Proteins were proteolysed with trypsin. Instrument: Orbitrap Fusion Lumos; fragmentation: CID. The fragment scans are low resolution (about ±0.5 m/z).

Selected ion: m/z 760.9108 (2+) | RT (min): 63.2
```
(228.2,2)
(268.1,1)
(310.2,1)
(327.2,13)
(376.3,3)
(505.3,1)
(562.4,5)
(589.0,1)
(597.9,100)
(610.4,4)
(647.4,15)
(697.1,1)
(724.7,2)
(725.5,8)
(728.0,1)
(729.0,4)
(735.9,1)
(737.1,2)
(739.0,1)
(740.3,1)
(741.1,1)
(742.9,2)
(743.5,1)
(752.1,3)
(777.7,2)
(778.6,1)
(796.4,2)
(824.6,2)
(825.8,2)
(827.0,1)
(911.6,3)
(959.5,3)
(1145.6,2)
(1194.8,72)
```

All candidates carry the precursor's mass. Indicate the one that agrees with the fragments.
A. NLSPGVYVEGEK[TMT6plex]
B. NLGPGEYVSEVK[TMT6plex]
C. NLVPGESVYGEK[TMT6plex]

The answer is C. Matches (b and y ions) = 7 for A, 4 for B and 16 for C.

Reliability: 99%
Fragment ions:
b3-NH3 310.2
b3 327.2
y1 376.3
y2 505.3
y3 562.4
y9²⁺ 597.9
b6 610.4
y10²⁺ 647.4
y4 725.5
prec-H2O²⁺ 752.1
b8 796.4
y6 911.6
b9 959.5
b11 1145.6
y9 1194.8